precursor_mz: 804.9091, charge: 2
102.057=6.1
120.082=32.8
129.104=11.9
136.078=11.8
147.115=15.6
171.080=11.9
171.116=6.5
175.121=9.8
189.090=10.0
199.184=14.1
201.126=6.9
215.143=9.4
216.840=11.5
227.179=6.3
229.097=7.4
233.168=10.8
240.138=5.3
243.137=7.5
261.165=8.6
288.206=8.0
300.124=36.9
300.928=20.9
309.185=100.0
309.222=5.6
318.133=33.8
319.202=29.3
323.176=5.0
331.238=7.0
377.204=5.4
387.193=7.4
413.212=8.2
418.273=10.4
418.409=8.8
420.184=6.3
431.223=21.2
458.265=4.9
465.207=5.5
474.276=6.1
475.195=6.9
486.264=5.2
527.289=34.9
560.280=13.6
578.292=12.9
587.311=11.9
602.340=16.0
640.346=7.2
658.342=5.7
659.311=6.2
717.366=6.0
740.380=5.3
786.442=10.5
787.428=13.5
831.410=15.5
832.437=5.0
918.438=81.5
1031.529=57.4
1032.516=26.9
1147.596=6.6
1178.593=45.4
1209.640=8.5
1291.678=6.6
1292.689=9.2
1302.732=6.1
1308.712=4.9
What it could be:
1) TSELFISNDQGELR (prob. 0.99)
Modifications: none | Formula: C68H109N19O26 | Theoretical neutral mass: 1607.7791 Da | Error: +15.2 ppm | Backbone bonds with an ion: 11 of 13 | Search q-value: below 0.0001 | Order not fixed by the main ion series: T1-S2, G11-E12
Fragment annotation: y8 (918.438), y9 (1031.529), y10 (1178.593), b3-H2O (300.124), b3 (318.133), Imm-F (120.082), b4 (431.223), y5 (602.340), y7 (831.410), b5-H2O (560.280), b5 (578.292), b2-H2O (171.080), internal LF-CO (233.168), b2 (189.090), y1 (175.121), internal EL-CO (215.143), y11 isotope (1292.689), internal LF (261.165), b4-H2O (413.212), y2 (288.206), internal EL (243.137), internal IS (201.126), y11 (1291.678), y4 (474.276), Imm-E (102.057), y6 (717.366)

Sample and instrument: Conditions of this sample: material: bacterial cells; medium: meat simulation medium; time: exponential growth phase. For digestion, trypsin was used. Instrument = Q Exactive HF-X; fragmentation = HCD.